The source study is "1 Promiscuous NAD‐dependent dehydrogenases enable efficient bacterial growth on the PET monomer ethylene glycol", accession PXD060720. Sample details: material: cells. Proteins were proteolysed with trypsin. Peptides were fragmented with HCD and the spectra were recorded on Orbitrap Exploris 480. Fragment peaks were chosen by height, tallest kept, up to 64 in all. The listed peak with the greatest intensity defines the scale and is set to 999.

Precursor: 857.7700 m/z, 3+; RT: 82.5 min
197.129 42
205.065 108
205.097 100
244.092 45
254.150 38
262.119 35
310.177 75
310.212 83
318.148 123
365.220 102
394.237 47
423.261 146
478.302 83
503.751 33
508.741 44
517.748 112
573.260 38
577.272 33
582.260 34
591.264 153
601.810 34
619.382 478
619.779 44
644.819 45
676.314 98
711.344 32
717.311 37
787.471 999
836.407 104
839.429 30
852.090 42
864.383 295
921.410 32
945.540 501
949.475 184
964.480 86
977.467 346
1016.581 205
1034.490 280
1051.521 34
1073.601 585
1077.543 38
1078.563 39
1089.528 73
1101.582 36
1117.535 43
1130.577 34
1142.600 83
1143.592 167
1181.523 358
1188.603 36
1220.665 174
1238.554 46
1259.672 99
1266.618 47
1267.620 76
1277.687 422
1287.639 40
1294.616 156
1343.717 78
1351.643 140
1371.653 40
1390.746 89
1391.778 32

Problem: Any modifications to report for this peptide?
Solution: Yes. To be listed: oxidation on M11.

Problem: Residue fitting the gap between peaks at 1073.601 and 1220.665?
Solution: That is a gap of 147.064, so it matches phenylalanine (F) (residue mass 147.068).

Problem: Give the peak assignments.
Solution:
| m/z | ion |
|---|---|
| 310.18 | y2 |
| 423.26 | y3 |
| 619.38 | y5 |
| 787.47 | y7 |
| 394.24 | y7^2+ |
| 945.54 | y9 |
| 1016.58 | y10 |
| 1073.60 | y11 |
| 1220.67 | y12 |
| 1277.69 | y13 |
| 573.26 | b5 |
| 717.31 | b7 |
| 864.38 | b8 |
| 977.47 | b9 |
| 1034.49 | b10 |
| 517.75 | b10^2+ |
| 1181.52 | b11 |
| 591.26 | b11^2+ |
| 1294.62 | b12 |
| 1351.64 | b13 |
| 676.31 | b13^2+ |
| 1259.67 | y13-18 |
| 508.74 | b10-18^2+ |
| 582.26 | b11-18^2+ |
| 1287.64 | b13-64 |
| 949.48 | a9 |
| 1266.62 | a12 |
| 852.09 | precursor-17^3+ |
| 197.13 | PV internal |
| 205.07 | GM[Oxidation] internal |
| 205.10 | GF internal |
| 262.12 | GFG internal |
| 310.21 | PVL internal |
| 318.15 | IGM[Oxidation] internal |
| 365.22 | PAPV internal |
| 478.30 | PAPVL internal |

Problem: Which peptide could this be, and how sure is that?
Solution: GREETSGFIGM[Oxidation]IGFGASAPAPVLYK [0.99]